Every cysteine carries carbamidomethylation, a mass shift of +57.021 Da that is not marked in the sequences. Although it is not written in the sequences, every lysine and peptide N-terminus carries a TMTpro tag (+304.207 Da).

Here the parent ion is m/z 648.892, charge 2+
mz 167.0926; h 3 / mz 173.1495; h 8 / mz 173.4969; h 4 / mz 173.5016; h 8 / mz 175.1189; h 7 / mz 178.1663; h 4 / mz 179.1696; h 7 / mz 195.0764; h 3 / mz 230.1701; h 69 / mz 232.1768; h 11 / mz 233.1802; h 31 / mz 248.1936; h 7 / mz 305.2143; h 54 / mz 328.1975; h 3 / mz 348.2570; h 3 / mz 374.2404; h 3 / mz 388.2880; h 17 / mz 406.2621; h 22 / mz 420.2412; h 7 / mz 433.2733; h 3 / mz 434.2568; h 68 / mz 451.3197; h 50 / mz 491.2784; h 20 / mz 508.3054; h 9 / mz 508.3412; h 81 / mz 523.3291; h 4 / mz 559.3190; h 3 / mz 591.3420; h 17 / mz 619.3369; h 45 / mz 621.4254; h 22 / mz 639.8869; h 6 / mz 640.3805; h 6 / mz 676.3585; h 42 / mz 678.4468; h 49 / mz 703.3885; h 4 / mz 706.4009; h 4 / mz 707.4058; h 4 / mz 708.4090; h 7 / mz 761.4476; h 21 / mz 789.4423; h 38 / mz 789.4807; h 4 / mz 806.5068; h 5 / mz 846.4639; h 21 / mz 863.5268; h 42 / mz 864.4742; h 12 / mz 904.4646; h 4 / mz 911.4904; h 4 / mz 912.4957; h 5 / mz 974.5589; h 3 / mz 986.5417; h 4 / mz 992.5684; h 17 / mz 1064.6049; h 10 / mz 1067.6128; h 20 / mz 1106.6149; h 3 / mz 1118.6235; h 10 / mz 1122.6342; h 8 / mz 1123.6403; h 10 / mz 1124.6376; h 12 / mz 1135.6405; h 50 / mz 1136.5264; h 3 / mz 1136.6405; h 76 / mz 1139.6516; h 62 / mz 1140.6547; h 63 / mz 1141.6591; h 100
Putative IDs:
- EGQGLGK (99%)
Modified residues: only the fixed ones | Matched intensity: 46% | Cleavages seen: 6 of 6 | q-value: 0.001 | Protein: Splicing factor 45 (Rbm17, Q6AY02) | Organism: Rattus norvegicus | Observed mass: 1295.769 Da | Residues whose order the peaks leave open: none
Identified fragments: 305.2143 cleaved tag, 406.2621 a1, 434.2568 b1, 451.3197 y1, 491.2784 b2, 508.3412 y2, 591.3420 a3, 619.3369 b3, 621.4254 y3, 639.8869 precursor-H2O 2+, 640.3805 precursor-NH3 2+, 676.3585 b4, 678.4468 y4, 761.4476 a5, 789.4423 b5, 789.4807 y5-NH3, 806.5068 y5, 846.4639 b6, 863.5268 y6

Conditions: The specimen is from Rattus norvegicus. Conditions of this sample: material: whole brain. The digest was prepared with trypsin. Instrument and fragmentation method: Orbitrap Fusion, HCD.